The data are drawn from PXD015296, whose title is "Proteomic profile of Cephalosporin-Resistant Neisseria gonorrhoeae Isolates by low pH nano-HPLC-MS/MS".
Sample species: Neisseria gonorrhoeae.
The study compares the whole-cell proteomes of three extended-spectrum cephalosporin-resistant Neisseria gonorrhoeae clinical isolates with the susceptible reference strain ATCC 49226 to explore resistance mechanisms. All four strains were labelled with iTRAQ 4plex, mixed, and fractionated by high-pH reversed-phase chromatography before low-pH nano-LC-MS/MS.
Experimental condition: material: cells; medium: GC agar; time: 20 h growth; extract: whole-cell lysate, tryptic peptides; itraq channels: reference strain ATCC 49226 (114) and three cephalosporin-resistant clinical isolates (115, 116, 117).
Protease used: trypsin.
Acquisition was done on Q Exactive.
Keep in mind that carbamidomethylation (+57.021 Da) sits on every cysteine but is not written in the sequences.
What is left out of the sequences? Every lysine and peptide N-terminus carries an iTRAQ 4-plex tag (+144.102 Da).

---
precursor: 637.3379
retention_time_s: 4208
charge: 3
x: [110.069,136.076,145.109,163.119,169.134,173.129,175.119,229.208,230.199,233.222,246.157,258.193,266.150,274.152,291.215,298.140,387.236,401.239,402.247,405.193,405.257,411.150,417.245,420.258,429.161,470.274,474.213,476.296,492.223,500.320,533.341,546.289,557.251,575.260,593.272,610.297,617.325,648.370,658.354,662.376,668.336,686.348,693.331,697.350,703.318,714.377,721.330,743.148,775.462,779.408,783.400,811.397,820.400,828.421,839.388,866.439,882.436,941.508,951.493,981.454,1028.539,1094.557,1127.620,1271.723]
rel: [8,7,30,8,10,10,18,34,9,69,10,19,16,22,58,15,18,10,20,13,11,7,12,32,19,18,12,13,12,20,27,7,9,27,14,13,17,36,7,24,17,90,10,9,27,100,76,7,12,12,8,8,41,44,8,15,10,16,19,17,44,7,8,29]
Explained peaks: y1+ 175.119, y3+ 417.245, y4+ 546.289, y5+ 617.325, y6+ 714.377, y7+ 828.421, y8+ 941.508, y9+ 1028.539, b1+ 258.193, b3+ 470.274, b5+ 686.348, b6+ 783.400, y6-NH3+ 697.350, y7-NH3+ 811.397, b5-H2O+ 668.336, b8-H2O+ 951.493, a1+ 230.199, a5+ 658.354, int. PAE 298.140, int. PDSE 429.161, tag ion 145.109
Plausible peptides:
1) IPDSEPVSINPAELER, firm, 99%
Modifications: only the fixed ones
Mass error: +0.2 ppm
Intensity explained: 38%
Measured neutral mass: 1908.992 Da
Order not shown by the fragments: P2-D3, S4-E5, L14-E15